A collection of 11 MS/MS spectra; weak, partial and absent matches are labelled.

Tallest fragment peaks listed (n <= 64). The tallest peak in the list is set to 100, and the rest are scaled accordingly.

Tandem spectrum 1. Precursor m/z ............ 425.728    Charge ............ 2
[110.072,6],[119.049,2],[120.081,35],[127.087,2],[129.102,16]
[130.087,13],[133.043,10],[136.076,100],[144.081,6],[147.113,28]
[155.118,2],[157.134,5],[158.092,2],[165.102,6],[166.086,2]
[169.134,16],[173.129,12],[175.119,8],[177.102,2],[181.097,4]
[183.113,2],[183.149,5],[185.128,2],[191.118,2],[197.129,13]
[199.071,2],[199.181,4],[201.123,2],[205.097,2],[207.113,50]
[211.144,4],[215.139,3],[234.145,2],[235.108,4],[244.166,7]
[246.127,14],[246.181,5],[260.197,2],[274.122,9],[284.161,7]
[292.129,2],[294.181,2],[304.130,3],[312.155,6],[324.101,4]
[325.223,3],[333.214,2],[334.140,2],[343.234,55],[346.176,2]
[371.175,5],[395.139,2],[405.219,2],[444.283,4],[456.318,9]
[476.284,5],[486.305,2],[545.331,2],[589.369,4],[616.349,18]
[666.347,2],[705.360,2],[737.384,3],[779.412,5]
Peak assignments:
y1-H2O	129.10
y1-NH3	130.09
imm(C(cam))	133.04
imm(Y)	136.08
y1	147.11
internal PV-CO	169.13
internal LP-CO	183.15
internal PV	197.13
a2	207.11
internal LP	211.14
b2	235.11
internal C(+57.02)L-CO	246.13
y2	246.18
internal C(+57.02)L	274.12
internal YC(+57.02)	324.10
y3-H2O	325.22
y3	343.23
internal C(+57.02)LP	371.18
b3	395.14
y4	456.32
y5	616.35
y6	779.41
Match: AYC(+57.02)LPVK 0.95
Cleavages seen: 6 of 6

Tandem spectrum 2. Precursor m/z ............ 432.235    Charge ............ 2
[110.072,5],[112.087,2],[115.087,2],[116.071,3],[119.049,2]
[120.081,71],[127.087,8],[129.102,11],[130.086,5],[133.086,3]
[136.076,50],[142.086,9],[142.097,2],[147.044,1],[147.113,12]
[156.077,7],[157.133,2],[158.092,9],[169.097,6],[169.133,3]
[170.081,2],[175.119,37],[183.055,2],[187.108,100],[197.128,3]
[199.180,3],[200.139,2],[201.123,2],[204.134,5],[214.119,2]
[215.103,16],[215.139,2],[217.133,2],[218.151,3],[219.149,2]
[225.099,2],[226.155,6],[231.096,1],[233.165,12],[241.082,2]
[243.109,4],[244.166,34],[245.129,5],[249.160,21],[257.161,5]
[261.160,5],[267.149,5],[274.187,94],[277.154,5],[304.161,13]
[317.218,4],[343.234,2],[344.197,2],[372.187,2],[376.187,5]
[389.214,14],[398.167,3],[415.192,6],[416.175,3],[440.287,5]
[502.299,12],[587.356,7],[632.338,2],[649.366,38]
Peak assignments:
imm(R-NH3)	112.09
imm(F)	120.08
y1-NH3	158.09
y1	175.12
a2	187.11
b2	215.10
internal FL-CO	233.17
y2-NH3	257.16
internal FL	261.16
y2	274.19
y3-NH3	372.19
internal FLD	376.19
y3	389.21
y4	502.30
y5-NH3	632.34
y5	649.37
Match: DVFLDVR 0.85
Cleavages seen: 5 of 6

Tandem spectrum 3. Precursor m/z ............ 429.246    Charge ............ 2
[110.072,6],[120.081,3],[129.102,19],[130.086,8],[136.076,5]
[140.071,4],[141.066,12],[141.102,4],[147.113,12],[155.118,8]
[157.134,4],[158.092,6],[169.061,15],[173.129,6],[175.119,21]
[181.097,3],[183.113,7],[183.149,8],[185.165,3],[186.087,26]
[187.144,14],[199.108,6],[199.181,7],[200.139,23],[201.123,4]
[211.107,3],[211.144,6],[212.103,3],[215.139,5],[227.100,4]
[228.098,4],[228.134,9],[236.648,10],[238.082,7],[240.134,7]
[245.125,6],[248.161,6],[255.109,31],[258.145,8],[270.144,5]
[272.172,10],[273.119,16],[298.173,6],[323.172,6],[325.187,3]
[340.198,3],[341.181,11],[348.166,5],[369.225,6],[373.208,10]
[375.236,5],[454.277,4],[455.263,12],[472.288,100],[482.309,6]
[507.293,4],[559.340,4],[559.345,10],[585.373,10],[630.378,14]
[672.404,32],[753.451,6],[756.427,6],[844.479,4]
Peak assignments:
a2	158.09
b2-NH3	169.06
internal SL-CO	173.13
y1	175.12
internal SL-H2O	183.11
internal LP-CO	183.15
b2	186.09
internal SL	201.12
internal LP	211.14
y4-NH3 2+	228.13
y4 2+	236.65
a3	245.13
b3-H2O	255.11
b3	273.12
y3	375.24
y4-H2O	454.28
y4-NH3	455.26
y4	472.29
y5	585.37
y6	672.40
Match: ANSLPLSR 0.90
Cleavages seen: 5 of 7

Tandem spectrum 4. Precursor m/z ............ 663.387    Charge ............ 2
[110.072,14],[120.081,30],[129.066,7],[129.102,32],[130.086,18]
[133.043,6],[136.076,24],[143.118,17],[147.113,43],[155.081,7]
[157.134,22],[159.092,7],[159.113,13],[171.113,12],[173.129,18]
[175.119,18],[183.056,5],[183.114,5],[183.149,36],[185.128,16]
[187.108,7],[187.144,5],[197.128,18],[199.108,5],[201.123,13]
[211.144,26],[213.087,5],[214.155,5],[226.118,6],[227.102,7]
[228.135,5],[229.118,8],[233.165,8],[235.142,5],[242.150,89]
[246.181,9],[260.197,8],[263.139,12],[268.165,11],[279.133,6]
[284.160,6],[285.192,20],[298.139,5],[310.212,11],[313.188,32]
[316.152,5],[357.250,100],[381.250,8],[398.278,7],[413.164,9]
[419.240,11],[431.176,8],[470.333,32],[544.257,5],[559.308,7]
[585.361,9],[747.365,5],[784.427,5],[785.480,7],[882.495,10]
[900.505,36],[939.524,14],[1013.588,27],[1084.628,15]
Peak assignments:
a2	157.13
y1	175.12
b2	185.13
a3	285.19
b3	313.19
y7	785.48
y8-H2O	882.50
y8	900.51
y9	1013.59
Match: LAQLDAAARQLR 0.55

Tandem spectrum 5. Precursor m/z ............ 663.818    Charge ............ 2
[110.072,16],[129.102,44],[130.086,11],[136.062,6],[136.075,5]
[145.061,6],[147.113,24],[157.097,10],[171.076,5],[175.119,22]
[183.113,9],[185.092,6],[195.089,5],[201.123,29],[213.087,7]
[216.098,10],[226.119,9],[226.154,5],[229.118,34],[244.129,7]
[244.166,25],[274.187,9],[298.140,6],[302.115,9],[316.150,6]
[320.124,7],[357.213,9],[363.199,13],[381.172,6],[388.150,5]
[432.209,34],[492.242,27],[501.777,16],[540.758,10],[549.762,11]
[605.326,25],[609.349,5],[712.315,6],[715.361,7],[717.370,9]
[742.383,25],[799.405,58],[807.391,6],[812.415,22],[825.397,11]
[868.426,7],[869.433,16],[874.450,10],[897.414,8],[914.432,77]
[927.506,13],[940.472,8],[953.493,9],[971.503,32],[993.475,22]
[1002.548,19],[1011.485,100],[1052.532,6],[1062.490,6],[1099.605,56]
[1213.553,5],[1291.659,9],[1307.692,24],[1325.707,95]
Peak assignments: none
Match: unassigned

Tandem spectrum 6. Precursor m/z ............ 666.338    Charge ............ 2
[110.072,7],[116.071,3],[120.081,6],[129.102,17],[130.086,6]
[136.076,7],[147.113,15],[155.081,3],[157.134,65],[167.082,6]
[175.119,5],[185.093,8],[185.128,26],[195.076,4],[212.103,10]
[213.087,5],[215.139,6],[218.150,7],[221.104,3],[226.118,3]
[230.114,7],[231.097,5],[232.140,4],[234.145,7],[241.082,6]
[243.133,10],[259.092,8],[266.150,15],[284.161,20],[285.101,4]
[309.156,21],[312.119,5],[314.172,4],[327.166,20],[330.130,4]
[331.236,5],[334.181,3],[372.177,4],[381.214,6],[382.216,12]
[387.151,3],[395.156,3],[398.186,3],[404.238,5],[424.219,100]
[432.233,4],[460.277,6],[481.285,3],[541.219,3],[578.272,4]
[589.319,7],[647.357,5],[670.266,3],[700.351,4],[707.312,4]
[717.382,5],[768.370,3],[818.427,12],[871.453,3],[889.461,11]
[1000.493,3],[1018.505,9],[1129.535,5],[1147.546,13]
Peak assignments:
y1-H2O	129.10
y1-NH3	130.09
y1	147.11
a2	157.13
b2	185.13
y2	218.15
internal EEA-H2O	312.12
b3	314.17
internal EEA	330.13
y3	331.24
internal IEE	372.18
internal QEE	387.15
y4	460.28
y5	589.32
y6-NH3	700.35
y6	717.38
y7	818.43
y8-H2O	871.45
y8	889.46
y9-H2O	1000.49
y9	1018.51
y10-H2O	1129.54
y10	1147.55
Match: AIEEATQEELAK 0.99
Cleavages seen: 10 of 11

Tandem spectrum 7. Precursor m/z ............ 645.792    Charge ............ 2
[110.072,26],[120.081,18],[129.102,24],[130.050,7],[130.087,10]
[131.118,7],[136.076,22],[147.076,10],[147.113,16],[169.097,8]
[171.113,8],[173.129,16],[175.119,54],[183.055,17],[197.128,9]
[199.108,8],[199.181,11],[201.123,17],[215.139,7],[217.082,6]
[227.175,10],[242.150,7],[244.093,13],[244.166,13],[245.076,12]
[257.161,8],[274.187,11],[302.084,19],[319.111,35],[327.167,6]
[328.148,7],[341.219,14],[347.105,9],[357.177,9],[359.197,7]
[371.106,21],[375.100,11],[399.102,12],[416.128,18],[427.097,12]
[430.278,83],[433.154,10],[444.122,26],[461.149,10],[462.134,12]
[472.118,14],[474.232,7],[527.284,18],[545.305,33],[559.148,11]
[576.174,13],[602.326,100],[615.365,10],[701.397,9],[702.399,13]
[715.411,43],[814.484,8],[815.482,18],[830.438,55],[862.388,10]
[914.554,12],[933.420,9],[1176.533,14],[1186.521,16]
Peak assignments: none
Match: no reliable match

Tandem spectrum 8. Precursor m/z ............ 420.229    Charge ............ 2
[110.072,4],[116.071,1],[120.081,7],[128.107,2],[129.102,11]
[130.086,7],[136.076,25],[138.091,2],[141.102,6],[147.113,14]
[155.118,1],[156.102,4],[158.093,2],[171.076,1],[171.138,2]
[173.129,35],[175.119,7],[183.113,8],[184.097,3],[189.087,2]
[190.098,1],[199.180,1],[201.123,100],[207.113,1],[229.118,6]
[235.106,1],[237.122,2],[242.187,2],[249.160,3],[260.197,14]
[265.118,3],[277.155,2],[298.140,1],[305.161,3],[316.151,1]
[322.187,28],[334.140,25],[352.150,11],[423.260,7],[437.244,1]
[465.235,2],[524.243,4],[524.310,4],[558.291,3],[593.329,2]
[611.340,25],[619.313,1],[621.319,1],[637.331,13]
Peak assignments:
y1-H2O	129.10
y1-NH3	130.09
imm(Y)	136.08
y1	147.11
internal ST-H2O	171.08
internal ST	189.09
a2	201.12
b2	229.12
internal TY-CO	237.12
y2-H2O	242.19
internal YL-CO	249.16
y2	260.20
internal TY	265.12
internal YL	277.16
b3-H2O	298.14
b3	316.15
internal STY-H2O	334.14
internal STY	352.15
y3	423.26
internal LSTY	465.24
y4	524.31
y5-H2O	593.33
y5	611.34
Match: DLSTYLK 0.80

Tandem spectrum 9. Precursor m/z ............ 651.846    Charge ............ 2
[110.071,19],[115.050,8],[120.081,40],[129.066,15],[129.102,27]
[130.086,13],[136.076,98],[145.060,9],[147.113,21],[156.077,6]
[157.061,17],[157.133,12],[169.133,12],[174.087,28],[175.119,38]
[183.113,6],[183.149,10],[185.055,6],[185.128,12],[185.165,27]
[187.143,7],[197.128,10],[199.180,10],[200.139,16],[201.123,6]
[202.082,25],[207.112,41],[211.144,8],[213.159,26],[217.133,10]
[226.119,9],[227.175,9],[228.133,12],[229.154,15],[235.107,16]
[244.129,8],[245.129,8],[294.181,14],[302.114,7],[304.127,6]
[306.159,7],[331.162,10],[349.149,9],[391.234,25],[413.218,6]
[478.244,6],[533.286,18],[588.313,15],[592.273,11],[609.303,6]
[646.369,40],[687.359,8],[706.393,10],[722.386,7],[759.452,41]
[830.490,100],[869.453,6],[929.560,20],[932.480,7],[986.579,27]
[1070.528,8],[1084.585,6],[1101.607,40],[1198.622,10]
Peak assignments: none
Match: no peptide assigned

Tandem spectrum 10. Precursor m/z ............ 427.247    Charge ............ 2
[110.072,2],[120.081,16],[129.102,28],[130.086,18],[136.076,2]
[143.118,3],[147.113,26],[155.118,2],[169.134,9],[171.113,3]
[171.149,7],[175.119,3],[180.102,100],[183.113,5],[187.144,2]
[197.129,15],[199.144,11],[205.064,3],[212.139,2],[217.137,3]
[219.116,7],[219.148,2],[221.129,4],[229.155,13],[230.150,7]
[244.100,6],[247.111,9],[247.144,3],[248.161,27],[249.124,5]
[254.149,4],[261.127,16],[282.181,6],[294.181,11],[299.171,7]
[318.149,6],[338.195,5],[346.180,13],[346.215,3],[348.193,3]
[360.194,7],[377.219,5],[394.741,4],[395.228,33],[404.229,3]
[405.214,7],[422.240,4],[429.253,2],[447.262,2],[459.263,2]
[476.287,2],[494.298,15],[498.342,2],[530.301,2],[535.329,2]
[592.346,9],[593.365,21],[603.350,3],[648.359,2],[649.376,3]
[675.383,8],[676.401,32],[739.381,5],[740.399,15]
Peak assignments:
imm(F)	120.08
y1-H2O	129.10
y1-NH3	130.09
y1	147.11
b2-CH4SO	197.13
y2-H2O	230.15
y2	248.16
b2	261.13
internal M(+15.99)VV	346.18
internal VVF	346.22
internal VFT	348.19
b3	360.19
y3-H2O	377.22
y3	395.23
internal VVFT	447.26
b4	459.26
y4-H2O	476.29
y4	494.30
y5	593.37
y6-CH4SO	676.40
y6	740.40
Match: IM(+15.99)VVFTK 0.98
Cleavages seen: 6 of 6

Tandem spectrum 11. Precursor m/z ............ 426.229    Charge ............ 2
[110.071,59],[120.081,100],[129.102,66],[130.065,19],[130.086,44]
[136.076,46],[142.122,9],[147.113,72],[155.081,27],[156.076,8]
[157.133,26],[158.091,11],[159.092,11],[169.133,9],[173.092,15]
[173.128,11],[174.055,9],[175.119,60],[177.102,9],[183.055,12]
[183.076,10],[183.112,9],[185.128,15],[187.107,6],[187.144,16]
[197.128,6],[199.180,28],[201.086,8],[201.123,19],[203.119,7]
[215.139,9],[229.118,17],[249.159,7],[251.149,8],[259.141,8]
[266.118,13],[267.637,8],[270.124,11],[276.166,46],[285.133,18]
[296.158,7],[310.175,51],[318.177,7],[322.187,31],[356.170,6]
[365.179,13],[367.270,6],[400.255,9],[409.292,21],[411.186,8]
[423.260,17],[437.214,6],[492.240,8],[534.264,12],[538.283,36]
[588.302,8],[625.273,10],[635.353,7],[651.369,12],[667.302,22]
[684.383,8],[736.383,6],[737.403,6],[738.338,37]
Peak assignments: none
Match: no reliable match

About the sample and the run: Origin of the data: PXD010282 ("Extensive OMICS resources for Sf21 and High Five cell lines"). Organisms in this study: Spodoptera frugiperda and Trichoplusia ni. Enzyme used for proteolysis: trypsin. These are deconvoluted peaks, so an ion of higher charge, the precursor included, can appear at its 1+ m/z.